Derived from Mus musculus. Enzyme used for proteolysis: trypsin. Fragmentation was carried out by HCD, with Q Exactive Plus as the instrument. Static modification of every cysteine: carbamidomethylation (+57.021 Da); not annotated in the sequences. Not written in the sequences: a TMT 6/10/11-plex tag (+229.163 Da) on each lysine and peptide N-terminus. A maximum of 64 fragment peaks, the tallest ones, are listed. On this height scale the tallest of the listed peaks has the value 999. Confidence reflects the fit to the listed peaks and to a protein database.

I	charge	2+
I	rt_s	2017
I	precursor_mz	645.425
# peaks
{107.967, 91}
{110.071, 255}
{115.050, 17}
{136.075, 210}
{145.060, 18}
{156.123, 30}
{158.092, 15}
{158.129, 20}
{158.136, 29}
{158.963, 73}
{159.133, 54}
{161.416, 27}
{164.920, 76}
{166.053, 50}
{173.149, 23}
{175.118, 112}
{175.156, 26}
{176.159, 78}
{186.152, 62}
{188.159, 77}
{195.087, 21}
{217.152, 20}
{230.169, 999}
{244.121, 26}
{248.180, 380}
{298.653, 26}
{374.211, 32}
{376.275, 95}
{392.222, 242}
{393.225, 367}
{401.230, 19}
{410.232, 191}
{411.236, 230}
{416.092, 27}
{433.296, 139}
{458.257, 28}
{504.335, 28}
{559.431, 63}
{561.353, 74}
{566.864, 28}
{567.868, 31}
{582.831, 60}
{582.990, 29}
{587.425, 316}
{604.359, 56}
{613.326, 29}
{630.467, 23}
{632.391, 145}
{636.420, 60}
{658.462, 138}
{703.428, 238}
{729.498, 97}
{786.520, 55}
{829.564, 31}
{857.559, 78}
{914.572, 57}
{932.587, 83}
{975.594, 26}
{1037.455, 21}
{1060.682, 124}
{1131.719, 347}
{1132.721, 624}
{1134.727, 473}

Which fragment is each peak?
376.28 -> y1 +K; 433.30 -> y2 +G; 504.34 -> y3 +A; 561.35 -> y4 +G; 632.39 -> y5 +A; 703.43 -> y6 +A; 587.43 -> b1 +K; 658.46 -> b2 +A; 729.50 -> b3 +A; 786.52 -> b4 +G; 857.56 -> b5 +A; 914.57 -> b6 +G; 559.43 -> a1; 630.47 -> a2; 829.56 -> a5; 636.42 -> p-18(2+); 230.17 -> intact tag

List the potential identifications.
KAAGAGK
Chance of being right: 99%

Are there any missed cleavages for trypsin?
Missed sites: 1, after K1.